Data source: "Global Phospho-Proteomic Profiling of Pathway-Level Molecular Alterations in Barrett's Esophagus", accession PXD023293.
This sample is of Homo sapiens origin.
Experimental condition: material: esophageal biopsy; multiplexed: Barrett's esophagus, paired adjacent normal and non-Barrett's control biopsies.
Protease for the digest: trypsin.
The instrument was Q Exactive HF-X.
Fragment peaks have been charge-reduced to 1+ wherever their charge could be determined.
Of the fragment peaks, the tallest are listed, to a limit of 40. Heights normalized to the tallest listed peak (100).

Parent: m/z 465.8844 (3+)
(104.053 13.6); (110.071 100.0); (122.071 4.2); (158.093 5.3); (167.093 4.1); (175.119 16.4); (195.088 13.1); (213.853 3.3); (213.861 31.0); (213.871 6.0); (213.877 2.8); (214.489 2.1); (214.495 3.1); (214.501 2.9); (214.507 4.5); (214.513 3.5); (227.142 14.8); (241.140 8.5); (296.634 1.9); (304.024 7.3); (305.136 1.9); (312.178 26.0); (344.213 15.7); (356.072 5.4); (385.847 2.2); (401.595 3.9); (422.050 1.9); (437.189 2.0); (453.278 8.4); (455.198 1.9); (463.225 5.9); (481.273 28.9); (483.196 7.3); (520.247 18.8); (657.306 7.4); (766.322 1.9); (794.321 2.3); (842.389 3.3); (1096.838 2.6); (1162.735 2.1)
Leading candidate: (+229.16)-NHMENGGDHR
Chance of being right: 90%
Molecular formula: C52[13C]4H87N20[15N]O19S; Calculated monoisotopic mass: 1394.6312 Da; Share of listed intensity explained: 56%; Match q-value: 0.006; Protein's organism: Homo sapiens; Precursor neutral mass: 1394.631 Da; Order not shown by the fragments: M3-D8
Labelled peaks: 104.053 is M immonium, 110.071 is H immonium, 158.093 is y1-NH3, 175.119 is y1, 241.140 is b2^2+, 312.178 is y2, 344.213 is b1, 453.278 is a2, 481.273 is b2, 766.322 is y7-H2O